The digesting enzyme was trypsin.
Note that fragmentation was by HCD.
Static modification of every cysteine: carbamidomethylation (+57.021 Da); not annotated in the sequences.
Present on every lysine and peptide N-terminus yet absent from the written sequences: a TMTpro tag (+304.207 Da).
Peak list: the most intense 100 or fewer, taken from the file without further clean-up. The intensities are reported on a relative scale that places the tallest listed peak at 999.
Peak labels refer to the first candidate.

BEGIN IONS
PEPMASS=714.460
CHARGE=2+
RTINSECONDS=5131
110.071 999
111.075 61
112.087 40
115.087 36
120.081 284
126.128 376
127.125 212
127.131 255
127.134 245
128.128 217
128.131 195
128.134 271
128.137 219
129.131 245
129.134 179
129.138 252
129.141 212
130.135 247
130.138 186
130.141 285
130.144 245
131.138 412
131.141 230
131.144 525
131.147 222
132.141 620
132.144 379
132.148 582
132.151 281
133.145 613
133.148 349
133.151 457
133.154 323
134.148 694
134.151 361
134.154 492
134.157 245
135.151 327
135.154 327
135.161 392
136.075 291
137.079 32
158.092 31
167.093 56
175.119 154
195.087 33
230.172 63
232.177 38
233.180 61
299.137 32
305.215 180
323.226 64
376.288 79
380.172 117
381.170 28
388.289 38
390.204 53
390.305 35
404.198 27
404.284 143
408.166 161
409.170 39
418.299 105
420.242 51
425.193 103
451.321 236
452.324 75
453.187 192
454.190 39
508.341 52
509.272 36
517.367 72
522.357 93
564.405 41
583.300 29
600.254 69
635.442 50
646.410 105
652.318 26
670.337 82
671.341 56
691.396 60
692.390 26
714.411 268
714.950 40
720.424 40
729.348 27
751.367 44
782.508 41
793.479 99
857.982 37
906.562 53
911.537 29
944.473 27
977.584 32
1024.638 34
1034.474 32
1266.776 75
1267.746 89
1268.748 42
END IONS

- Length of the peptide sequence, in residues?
  It contains 7 residues.

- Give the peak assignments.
  451.321,y1
522.357,y2
635.442,y3
782.508,y4
1024.638,y6
404.284,b1
517.367,b2
646.410,b3
793.479,b4
906.562,b5
376.288,a1
390.204,int(LEF)
120.081,immonium F
305.215,tag ion
126.128,reporter ion
127.125,reporter ion
127.131,reporter ion
127.134,reporter ion
128.128,reporter ion
128.131,reporter ion
128.134,reporter ion
128.137,reporter ion
129.131,reporter ion
129.134,reporter ion
129.138,reporter ion
129.141,reporter ion
130.135,reporter ion
130.138,reporter ion
130.141,reporter ion
130.144,reporter ion
131.138,reporter ion
131.141,reporter ion
131.144,reporter ion
131.147,reporter ion
132.141,reporter ion
132.144,reporter ion
132.148,reporter ion
132.151,reporter ion
133.145,reporter ion
133.148,reporter ion
133.151,reporter ion
133.154,reporter ion
134.148,reporter ion
134.151,reporter ion
134.154,reporter ion
134.157,reporter ion
135.151,reporter ion
135.154,reporter ion
135.161,reporter ion
452.324,y1 iso1

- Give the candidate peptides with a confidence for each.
  VLEFLAK
Confidence: 0.99

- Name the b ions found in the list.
  b1, b2, b3, b4 and b5.

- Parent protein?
  Melanoma-associated antigen C2 (MAGEC2, Q9UBF1), residues 314 to 320; it is shared, with other genes numbering 4.

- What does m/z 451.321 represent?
  m/z 451.321 is assigned as y1, that is, the last residue (K), charge 1+.

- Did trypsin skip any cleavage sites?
  No, none.